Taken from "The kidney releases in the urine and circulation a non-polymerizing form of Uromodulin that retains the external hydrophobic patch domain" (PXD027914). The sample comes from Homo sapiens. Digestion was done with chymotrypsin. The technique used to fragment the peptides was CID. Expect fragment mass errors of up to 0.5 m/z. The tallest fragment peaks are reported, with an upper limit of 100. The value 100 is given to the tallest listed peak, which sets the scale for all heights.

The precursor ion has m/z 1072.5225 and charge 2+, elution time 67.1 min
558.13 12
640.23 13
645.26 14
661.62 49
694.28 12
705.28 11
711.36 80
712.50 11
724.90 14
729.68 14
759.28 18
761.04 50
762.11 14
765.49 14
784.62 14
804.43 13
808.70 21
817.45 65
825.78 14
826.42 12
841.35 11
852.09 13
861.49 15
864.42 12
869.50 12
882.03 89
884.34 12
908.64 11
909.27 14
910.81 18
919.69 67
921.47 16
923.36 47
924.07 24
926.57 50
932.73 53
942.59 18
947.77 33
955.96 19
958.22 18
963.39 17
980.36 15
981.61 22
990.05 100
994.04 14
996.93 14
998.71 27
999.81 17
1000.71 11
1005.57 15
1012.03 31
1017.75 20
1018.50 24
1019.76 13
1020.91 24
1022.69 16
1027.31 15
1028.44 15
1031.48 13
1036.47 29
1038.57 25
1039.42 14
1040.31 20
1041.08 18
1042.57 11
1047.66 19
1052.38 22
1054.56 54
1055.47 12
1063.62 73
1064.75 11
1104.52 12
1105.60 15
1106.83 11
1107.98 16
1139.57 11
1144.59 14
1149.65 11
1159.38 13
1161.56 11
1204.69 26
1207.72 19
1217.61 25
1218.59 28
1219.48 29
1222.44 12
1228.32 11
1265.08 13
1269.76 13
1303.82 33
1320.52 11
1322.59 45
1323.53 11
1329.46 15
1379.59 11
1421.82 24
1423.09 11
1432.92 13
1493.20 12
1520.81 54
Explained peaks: 1218.59 -> y11 | 711.36 -> b7 | 926.57 -> b9 +SQ | 1207.72 -> b12 +HGS | 1322.59 -> b13 +D | 1421.82 -> b14 +V | 1520.81 -> b15 +V | 761.04 -> b15++ | 817.45 -> b16++ +I | 882.03 -> b17++ +E | 932.73 -> b18++ +T | 990.05 -> b19++ +D | 804.43 -> y7-H2O | 712.50 -> b7 13C | 1323.53 -> b13 13C
First choice: ANGQIRASQHGSDVVIETDF
Assignment confidence: confident, 99%
Mods: none
Elemental formula: C90H142N28O33
Share of listed intensity explained: 30%
Backbone bonds with an ion: 10 of 19
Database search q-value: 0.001